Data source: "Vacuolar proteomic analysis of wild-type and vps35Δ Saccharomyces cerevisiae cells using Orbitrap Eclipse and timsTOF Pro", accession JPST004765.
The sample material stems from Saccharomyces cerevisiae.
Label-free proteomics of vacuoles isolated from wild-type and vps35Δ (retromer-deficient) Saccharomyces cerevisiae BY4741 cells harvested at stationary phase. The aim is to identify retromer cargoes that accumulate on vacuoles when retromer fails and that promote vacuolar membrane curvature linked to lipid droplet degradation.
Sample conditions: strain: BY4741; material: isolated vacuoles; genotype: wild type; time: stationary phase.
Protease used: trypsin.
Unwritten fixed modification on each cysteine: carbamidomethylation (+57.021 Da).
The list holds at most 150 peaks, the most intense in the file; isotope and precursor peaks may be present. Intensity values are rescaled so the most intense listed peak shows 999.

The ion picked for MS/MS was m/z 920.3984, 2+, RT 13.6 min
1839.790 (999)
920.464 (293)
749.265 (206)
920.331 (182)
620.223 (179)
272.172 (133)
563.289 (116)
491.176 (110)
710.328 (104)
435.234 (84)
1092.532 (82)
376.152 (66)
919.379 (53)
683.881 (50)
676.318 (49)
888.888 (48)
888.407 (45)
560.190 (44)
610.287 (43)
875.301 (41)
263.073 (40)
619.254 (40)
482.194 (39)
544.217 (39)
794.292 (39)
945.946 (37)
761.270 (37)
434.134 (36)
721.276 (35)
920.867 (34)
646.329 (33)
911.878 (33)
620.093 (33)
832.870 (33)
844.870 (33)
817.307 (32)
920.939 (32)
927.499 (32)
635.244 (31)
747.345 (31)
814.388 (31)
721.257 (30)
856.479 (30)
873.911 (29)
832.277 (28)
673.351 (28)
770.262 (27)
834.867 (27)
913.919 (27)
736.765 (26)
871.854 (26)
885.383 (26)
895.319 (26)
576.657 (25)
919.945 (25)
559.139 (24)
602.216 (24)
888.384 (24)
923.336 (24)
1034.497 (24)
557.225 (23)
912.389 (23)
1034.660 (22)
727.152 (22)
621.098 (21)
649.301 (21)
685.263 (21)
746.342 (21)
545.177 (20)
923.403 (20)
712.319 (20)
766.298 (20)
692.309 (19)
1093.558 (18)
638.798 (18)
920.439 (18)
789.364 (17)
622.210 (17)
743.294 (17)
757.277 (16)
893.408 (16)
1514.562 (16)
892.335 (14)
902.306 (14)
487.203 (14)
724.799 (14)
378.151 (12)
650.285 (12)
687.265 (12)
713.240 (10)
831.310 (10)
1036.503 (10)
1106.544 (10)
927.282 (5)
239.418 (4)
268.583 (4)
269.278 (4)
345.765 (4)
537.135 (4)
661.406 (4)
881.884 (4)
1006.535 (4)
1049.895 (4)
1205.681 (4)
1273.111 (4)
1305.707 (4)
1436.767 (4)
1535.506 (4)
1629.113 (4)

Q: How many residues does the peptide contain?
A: A total of 15 residues.

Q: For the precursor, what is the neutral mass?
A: 1838.782 Da, from (m/z − 1.00728) × 2.

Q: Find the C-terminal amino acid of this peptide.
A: That is arginine (R).

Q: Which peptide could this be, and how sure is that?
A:
1. DM[Oxidation]IDEEGNPIM[Oxidation]QYPR, very strong, 99%

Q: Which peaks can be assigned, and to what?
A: y2 (272.17), b3 (376.15), y3 (435.23), internal IDEE (487.20), b4 (491.18), y4 (563.29), b5-H2O (602.22), b5 (620.22), y5-CH4SO (646.33), internal PIM[Oxidation]QY (649.30), b6-CH4SO (685.26), y5 (710.33), b6 (749.27), y13^2 (789.36), precursor-NH3^2 (911.88), y8 (1034.50), precursor (1839.79)